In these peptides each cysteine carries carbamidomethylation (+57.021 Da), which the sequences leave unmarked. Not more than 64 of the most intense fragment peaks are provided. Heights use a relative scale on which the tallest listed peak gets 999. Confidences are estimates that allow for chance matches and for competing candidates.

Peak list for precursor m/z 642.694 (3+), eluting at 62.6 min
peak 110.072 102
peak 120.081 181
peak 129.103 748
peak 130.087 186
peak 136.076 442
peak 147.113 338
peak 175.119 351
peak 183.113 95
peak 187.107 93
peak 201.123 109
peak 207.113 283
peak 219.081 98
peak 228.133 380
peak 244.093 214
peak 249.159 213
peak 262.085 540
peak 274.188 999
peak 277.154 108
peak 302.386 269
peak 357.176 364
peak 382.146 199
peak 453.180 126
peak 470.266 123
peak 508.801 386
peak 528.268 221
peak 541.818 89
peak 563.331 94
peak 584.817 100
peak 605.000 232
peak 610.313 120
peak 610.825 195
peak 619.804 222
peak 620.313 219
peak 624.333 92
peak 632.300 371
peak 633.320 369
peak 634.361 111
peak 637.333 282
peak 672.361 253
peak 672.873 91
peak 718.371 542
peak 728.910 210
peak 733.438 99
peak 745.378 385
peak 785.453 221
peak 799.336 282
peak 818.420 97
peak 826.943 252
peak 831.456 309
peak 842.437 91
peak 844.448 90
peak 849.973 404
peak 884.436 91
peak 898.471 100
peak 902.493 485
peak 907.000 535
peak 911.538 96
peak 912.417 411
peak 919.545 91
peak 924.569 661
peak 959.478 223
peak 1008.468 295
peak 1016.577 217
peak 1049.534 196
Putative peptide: INELLKQKDVLNEDVR (prob. 99%)
PTMs: none
Chemical formula: C83H144N24O28
Share of listed intensity explained: 35%
Backbone bonds with an ion: 11 of 15
Organism: Homo sapiens
Precursor neutral mass: 1925.060 Da
Order not shown by the fragments: K6-K8, N12-D14
Peak labels: y1 = 175.119; b2 = 228.133; y2 = 274.188; b3 = 357.176; b4 = 470.266; b9++ = 541.818; y15+++ = 605.000; y5 = 632.300; y11++ = 672.361; y12++ = 728.910; y6 = 745.378; y13++ = 785.453; b14-NH3++ = 818.420; b14++ = 826.943; y7 = 844.448; y14++ = 849.973; y15-NH3++ = 898.471; y15++ = 907.000; y8 = 959.478

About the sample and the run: Sample from Homo sapiens. Sample details: material: cultured breast cancer cells. The peptides result from digestion with trypsin. The fragments were produced by HCD.